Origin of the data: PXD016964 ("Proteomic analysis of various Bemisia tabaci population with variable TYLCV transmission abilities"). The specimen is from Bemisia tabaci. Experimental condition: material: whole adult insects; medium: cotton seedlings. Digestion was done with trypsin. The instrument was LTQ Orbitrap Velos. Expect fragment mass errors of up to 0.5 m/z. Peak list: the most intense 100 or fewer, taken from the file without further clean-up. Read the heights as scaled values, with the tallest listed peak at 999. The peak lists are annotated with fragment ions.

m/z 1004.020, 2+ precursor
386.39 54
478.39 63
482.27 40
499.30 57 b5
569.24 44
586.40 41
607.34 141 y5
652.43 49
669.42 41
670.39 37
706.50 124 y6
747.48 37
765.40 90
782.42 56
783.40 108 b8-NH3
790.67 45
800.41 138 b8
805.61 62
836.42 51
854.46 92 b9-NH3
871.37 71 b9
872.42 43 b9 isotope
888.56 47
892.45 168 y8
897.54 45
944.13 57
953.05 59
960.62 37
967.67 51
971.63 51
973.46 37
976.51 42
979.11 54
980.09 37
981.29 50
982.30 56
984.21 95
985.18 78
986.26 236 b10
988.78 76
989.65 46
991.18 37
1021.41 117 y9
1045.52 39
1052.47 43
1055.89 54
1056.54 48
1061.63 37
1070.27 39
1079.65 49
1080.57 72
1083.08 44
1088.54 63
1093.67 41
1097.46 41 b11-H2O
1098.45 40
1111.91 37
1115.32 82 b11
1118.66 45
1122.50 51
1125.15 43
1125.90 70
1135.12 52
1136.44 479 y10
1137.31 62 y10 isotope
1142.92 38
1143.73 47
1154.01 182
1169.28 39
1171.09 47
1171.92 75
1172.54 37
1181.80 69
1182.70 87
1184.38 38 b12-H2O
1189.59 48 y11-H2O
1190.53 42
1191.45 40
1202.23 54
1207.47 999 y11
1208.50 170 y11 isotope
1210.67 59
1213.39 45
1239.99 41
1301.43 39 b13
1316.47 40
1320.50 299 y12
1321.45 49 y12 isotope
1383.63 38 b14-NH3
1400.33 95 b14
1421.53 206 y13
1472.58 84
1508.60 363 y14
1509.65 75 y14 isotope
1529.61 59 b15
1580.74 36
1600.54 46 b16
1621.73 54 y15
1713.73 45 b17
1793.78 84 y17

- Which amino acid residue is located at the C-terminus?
  K, lysine.

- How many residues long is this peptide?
  19 amino acid residues.

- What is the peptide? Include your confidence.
  #1 NVGDISTLADESVVEALFK: 0.99

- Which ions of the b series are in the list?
  b5, b8, b9, b10, b11, b13, b14, b15, b16 and b17.

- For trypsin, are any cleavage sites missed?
  Zero missed sites.

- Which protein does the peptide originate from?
  Acetyl-coenzyme A synthetase (BEMITA_LOCUS2868, A0A9P0A3E6), residues 552 to 570.